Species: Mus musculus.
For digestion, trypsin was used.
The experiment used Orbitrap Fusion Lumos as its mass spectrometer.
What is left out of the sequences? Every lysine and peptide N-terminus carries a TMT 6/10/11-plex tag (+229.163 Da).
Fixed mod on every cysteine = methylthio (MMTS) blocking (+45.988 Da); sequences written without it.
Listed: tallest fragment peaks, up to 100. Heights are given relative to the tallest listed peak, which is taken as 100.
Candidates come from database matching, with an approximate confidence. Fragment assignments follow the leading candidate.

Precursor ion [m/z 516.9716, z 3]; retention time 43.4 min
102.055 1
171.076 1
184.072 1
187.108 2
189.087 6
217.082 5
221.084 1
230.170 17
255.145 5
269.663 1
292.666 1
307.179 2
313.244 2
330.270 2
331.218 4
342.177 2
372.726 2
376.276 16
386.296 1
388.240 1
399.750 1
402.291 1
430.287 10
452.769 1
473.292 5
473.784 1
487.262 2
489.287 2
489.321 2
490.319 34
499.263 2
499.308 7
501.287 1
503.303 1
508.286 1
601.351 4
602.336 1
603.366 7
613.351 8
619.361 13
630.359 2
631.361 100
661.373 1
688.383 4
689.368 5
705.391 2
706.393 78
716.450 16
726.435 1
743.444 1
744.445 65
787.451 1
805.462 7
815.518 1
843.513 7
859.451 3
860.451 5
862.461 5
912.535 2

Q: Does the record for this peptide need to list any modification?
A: No, there is none to report.

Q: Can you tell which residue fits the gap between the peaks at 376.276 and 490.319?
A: The match is asparagine (N): gap 114.043, residue mass 114.043.

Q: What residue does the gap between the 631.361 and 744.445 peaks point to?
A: With a residue mass of 113.084, leucine or isoleucine (L/I) matches the gap of 113.084.

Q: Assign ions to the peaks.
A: 102.055 imm(E); 187.108 int VS; 189.087 int SE-CO; 217.082 int SE; 230.170 intact tag; 331.218 b1; 376.276 y1; 402.291 a2; 430.287 b2; 473.292 y2-NH3; 489.321 a3; 490.319 y2; 499.308 b3-H2O; 508.286 y7-NH3 2+; 601.351 y3-H2O; 602.336 y3-NH3; 603.366 a4; 613.351 b4-H2O; 619.361 y3; 631.361 b4; 688.383 y4-H2O; 689.368 y4-NH3; 706.393 y4; 716.450 a5; 726.435 b5-H2O; 744.445 b5; 787.451 y5-H2O; 805.462 y5; 815.518 a6; 843.513 b6; 912.535 b7-H2O

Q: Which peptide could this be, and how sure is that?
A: TVSNLVSENK
Conf.: 99%